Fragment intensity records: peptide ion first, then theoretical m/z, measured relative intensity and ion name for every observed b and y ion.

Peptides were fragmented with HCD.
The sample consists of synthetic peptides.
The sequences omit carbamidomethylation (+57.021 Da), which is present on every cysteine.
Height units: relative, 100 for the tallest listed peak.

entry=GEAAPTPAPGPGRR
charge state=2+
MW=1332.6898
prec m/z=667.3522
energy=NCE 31
|Ion m/z|Abundance|label|
|:-:|:-:|:-:|
|175.119|23|y1|
|187.071|16|b2|
|258.108|59|b3|
|329.146|19|b4|
|404.233|25|y8 2+|
|426.198|3|b5|
|485.294|3|y4|
|503.283|66|y10 2+|
|527.246|7|b6|
|538.802|22|y11 2+|
|574.320|100|y12 2+|
|638.841|2|y13 2+|
|639.369|17|y6|
|695.336|6|b8|
|710.406|1|y7|
|807.458|19|y8|
|908.506|3|y9|
|1005.559|26|y10|
|1076.596|2|y11|
|1159.585|11|b13|

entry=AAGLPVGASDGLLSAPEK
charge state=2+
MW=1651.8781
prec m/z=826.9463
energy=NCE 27
|Ion m/z|Abundance|label|
|:-:|:-:|:-:|
|143.081|2|b2|
|147.113|1|y1|
|200.103|27|b3|
|276.155|1|y2|
|313.187|13|b4|
|373.208|12|y3|
|410.240|2|b5|
|444.245|3|y4|
|509.308|3|b6|
|531.277|5|y5|
|566.330|1|b7|
|622.330|1|y13 2+|
|637.367|1|b8|
|644.361|4|y6|
|670.856|100|y14 2+|
|727.398|4|y15 2+|
|755.909|1|y16 2+|
|757.445|1|y7|
|791.428|1|y17 2+|
|814.467|7|y8|
|839.426|1|b10|
|929.494|3|y9|
|1009.531|1|b12|
|1016.526|10|y10|
|1087.563|6|y11|
|1122.615|1|b13|
|1144.584|29|y12|
|1209.647|1|b14|
|1243.653|7|y13|
|1280.684|1|b15|
|1340.706|76|y14|
|1510.811|1|y16|

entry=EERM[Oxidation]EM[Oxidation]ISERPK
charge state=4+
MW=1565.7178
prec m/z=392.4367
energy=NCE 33
|Ion m/z|Abundance|label|
|:-:|:-:|:-:|
|147.113|11|y1|
|200.637|2|y3 2+|
|244.166|12|y2|
|308.674|35|y5 2+|
|335.839|2|y8 3+|
|365.216|14|y6 2+|
|400.267|17|y3|
|415.194|3|b3|
|529.309|27|y4|
|562.229|4|b4|
|616.341|100|y5|
|691.272|2|b5|
|729.425|11|y6|

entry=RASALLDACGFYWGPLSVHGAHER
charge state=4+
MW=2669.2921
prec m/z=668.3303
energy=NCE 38
|Ion m/z|Abundance|label|
|:-:|:-:|:-:|
|158.092|6|b3 2+|
|175.119|66|y1|
|250.153|5|b5 2+|
|304.162|9|y2|
|306.695|5|b6 2+|
|353.673|13|y6 2+|
|364.208|12|b7 2+|
|386.215|17|b4|
|399.727|5|b8 2+|
|441.220|12|y3|
|446.723|17|y8 2+|
|499.299|67|b5|
|503.265|7|y9 2+|
|512.258|7|y4|
|551.791|33|y10 2+|
|569.279|51|y5|
|580.302|64|y11 2+|
|612.383|26|b6|
|673.342|24|y12 2+|
|706.338|68|y6|
|727.410|100|b7|
|754.873|7|y13 2+|
|756.359|7|b13 2+|
|798.447|26|b8|
|805.406|27|y7|
|892.438|34|y8|
|958.477|11|b9|
|1005.522|8|y9|
|1015.499|32|b10|
|1102.575|17|y10|
|1159.597|32|y11|
|1162.567|12|b11|
|1345.676|9|y12|

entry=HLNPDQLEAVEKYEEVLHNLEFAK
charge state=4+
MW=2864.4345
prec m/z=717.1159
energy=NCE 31
|Ion m/z|Abundance|label|
|:-:|:-:|:-:|
|147.113|38|y1|
|183.113|8|y3 2+|
|218.150|18|y2|
|231.627|3|b4 2+|
|251.150|100|b2|
|289.140|12|b5 2+|
|353.169|22|b6 2+|
|409.711|24|b7 2+|
|429.727|36|y7 2+|
|474.233|23|b8 2+|
|486.269|15|y8 2+|
|494.261|12|y4|
|509.751|14|b9 2+|
|535.803|10|y9 2+|
|540.619|7|y13 3+|
|559.285|4|b10 2+|
|577.273|30|b5|
|583.633|9|y14 3+|
|600.325|6|y10 2+|
|607.345|12|y5|
|616.656|10|y15 3+|
|640.335|19|y16 3+|
|664.846|7|y11 2+|
|683.349|15|y17 3+|
|705.331|71|b6|
|715.692|8|b18 3+|
|721.044|4|y18 3+|
|721.388|55|y6|
|746.378|27|y12 2+|
|753.706|10|b19 3+|
|769.386|5|b13 2+|
|791.401|8|b20 3+|
|810.425|20|y13 2+|
|818.416|28|b7|
|833.907|7|b14 2+|
|834.415|52|b21 3+|
|834.423|52|y21 3+|
|858.447|38|y7|
|872.438|29|y22 3+|
|874.946|35|y14 2+|
|883.438|11|b22 3+|
|898.429|12|b15 2+|
|924.481|22|y15 2+|
|947.458|23|b8|
|947.963|17|b16 2+|
|959.999|28|y16 2+|
|971.531|14|y8|
|1018.495|19|b9|
|1024.520|27|y17 2+|
|1081.062|9|y18 2+|
|1117.564|13|b10|
|1199.642|8|y10|
|1246.606|9|b11|
|1328.684|7|y11|
|1491.748|5|y12|

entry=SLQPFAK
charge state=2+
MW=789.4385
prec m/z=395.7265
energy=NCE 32
|Ion m/z|Abundance|label|
|:-:|:-:|:-:|
|147.113|33|y1|
|201.123|41|b2|
|218.150|67|y2|
|329.182|4|b3|
|365.218|46|y3|
|462.271|99|y4|
|573.303|100|b5|
|590.330|10|y5|
|703.414|1|y6|

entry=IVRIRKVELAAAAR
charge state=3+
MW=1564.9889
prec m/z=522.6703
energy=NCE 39
|Ion m/z|Abundance|label|
|:-:|:-:|:-:|
|175.119|100|y1|
|213.160|3|b2|
|246.156|10|y2|
|317.193|4|y3|
|319.727|4|b5 2+|
|383.774|5|b6 2+|
|388.230|10|y4|
|459.267|16|y5|
|497.830|6|b8 2+|
|572.352|15|y6|
|589.890|7|b10 2+|
|599.375|6|y11 2+|
|625.409|11|b11 2+|
|638.446|4|b5|
|660.927|11|b12 2+|
|696.446|5|b13 2+|
|701.394|13|y7|
|800.462|7|y8|
|928.557|3|y9|

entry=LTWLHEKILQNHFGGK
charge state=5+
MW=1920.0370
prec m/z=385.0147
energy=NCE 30
|Ion m/z|Abundance|label|
|:-:|:-:|:-:|
|147.113|50|y1|
|204.134|35|y2|
|215.139|9|b2|
|261.156|78|y3|
|273.145|5|y5 2+|
|408.224|65|y4|
|450.738|30|y8 2+|
|469.921|100|y12 3+|
|507.280|6|y9 2+|
|507.616|48|y13 3+|
|545.283|36|y5|
|571.327|11|y10 2+|
|635.849|32|y11 2+|
|659.326|36|y6|
|704.378|29|y12 2+|
|787.385|29|y7|
|900.469|38|y8|
|1013.553|9|y9|

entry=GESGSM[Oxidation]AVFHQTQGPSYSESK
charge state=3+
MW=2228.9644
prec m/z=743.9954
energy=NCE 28
|Ion m/z|Abundance|label|
|:-:|:-:|:-:|
|147.113|22|y1|
|187.071|96|b2|
|234.145|29|y2|
|274.103|19|b3|
|399.187|9|y7 2+|
|450.219|20|y4|
|606.281|8|y11 2+|
|613.283|12|y5|
|674.810|25|y12 2+|
|700.315|8|y6|
|717.309|17|b14 2+|
|748.344|56|y13 2+|
|797.368|37|y7|
|797.878|47|y14 2+|
|833.397|76|y15 2+|
|854.389|73|y8|
|906.915|36|y16 2+|
|950.431|36|y17 2+|
|978.941|68|y18 2+|
|982.448|19|y9|
|1022.457|100|y19 2+|
|1083.495|27|y10|
|1211.554|15|y11|

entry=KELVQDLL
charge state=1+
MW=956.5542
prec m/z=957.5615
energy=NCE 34
|Ion m/z|Abundance|label|
|:-:|:-:|:-:|
|132.102|5|y1|
|245.186|8|y2|
|258.145|67|b2|
|360.213|4|y3|
|371.229|80|b3|
|470.297|95|b4|
|488.271|16|y4|
|587.340|6|y5|
|598.356|53|b5|
|700.424|2|y6|
|713.383|100|b6|
|826.467|57|b7|

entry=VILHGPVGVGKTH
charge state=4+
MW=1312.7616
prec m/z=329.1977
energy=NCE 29
|Ion m/z|Abundance|label|
|:-:|:-:|:-:|
|156.077|58|y1|
|193.113|1|y3 2+|
|213.160|6|b2|
|221.624|14|y4 2+|
|232.155|3|b4 2+|
|257.124|48|y2|
|260.666|1|b5 2+|
|265.489|3|y8 3+|
|271.158|13|y5 2+|
|299.669|12|y6 2+|
|330.182|36|y10 3+|
|349.203|2|y7 2+|
|353.222|1|b11 3+|
|367.877|11|y11 3+|
|385.219|8|y3|
|397.730|6|y8 2+|
|405.572|4|y12 3+|
|426.240|23|y9 2+|
|442.241|100|y4|
|494.770|31|y10 2+|
|520.324|2|b5|
|541.309|13|y5|
|551.312|5|y11 2+|
|598.331|48|y6|
|617.377|4|b6|
|697.399|9|y7|
|773.467|1|b8|
|794.452|5|y8|
|851.473|9|y9|

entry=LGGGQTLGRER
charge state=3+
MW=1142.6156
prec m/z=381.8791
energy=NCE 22
|Ion m/z|Abundance|label|
|:-:|:-:|:-:|
|171.113|4|b2|
|175.119|2|y1|
|259.146|1|y4 2+|
|366.212|1|y6 2+|
|430.241|1|y7 2+|
|458.752|2|y8 2+|
|487.262|28|y9 2+|
|515.773|100|y10 2+|

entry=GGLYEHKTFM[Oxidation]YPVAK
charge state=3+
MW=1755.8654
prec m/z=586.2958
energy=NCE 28
|Ion m/z|Abundance|label|
|:-:|:-:|:-:|
|115.050|5|b2|
|147.113|44|y1|
|218.150|25|y2|
|228.134|32|b3|
|414.271|12|y4|
|550.794|9|y9 2+|
|619.324|62|y10 2+|
|672.308|19|b11 2+|
|683.845|29|y11 2+|
|724.370|21|y6|
|765.376|100|y12 2+|
|785.394|15|b7|
|805.887|21|b14 2+|
|821.919|19|y13 2+|
|972.486|16|y8|